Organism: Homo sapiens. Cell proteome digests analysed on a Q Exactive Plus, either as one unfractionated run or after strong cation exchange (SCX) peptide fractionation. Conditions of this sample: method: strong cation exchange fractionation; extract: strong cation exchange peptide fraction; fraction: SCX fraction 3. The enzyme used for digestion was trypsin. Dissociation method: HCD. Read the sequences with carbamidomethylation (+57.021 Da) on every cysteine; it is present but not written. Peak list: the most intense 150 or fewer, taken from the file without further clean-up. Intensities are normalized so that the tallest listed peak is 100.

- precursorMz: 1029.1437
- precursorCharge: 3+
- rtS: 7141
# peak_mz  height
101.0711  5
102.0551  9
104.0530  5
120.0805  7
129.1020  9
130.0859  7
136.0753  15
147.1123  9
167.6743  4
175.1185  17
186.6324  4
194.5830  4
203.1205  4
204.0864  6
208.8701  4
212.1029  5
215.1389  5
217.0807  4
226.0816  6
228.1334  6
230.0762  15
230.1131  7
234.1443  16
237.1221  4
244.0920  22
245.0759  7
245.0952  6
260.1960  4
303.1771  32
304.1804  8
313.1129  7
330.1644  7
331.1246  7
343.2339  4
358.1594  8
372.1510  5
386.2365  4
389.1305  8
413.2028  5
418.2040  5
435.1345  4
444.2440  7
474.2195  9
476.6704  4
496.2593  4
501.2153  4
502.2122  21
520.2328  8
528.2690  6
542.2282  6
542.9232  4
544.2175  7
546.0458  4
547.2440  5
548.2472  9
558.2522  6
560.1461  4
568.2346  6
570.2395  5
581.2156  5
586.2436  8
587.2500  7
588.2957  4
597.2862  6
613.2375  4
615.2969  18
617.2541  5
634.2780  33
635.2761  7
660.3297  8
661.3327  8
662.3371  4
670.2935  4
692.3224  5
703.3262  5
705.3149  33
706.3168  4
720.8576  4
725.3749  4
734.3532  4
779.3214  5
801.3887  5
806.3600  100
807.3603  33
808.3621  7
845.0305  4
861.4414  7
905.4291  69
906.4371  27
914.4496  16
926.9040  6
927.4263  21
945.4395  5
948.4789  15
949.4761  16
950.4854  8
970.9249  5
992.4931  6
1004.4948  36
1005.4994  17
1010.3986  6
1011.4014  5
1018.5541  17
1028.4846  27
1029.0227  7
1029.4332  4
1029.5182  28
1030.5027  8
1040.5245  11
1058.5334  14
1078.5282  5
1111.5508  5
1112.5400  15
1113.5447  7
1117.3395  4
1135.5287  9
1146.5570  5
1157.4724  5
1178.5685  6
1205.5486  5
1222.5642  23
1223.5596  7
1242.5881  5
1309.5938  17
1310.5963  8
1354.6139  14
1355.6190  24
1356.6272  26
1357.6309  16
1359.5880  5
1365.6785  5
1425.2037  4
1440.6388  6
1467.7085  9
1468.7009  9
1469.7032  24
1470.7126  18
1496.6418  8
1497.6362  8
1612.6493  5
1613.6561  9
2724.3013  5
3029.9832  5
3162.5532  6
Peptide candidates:
#1 GSDELLSGSVLSSPNSNMSSMVVTANGNDSK at M+1 (fairly confident)
Mods: none
Chemical formula: C123H206N36O52S2
Theoretical neutral mass: 3083.4023 Da
Matched intensity: 45%
Protein match: Polypyrimidine tract-binding protein 2 (PTBP2, Q9UKA9)
Residues: 15-45
Species: Homo sapiens
Neutral mass: 3084.409 Da (M+1 peak)
Peak labels:
m/z 102.0551: imm(E)
m/z 104.0530: imm(M)
m/z 129.1020: y1-H2O
m/z 130.0859: y1-NH3
m/z 147.1123: y1
m/z 212.1029: int PN
m/z 217.0807: int DE-CO
m/z 230.0762: int ND
m/z 234.1443: y2
m/z 245.0759: int DE
m/z 358.1594: int DEL
m/z 389.1305: b4
m/z 474.2195: a5
m/z 502.2122: b5
m/z 520.2328: y5
m/z 544.2175: int PNSNM
m/z 597.2862: b6-H2O
m/z 615.2969: b6
m/z 617.2541: y6-NH3
m/z 634.2780: y6
m/z 635.2761: y6 13C
m/z 705.3149: y7
m/z 706.3168: y7 13C
m/z 806.3600: y8
m/z 807.3603: y8 13C
m/z 808.3621: y8 13C2
m/z 905.4291: y9
m/z 906.4371: y9 13C
m/z 926.9040: y18²⁺
m/z 927.4263: b10-H2O
m/z 945.4395: b10
m/z 1004.4948: y10
m/z 1005.4994: y10 13C
m/z 1040.5245: b11-H2O
m/z 1058.5334: b11
m/z 1135.5287: y11
m/z 1205.5486: y12-NH3
m/z 1222.5642: y12
m/z 1223.5596: y12 13C
m/z 1309.5938: y13
m/z 1310.5963: y13 13C
m/z 1440.6388: y14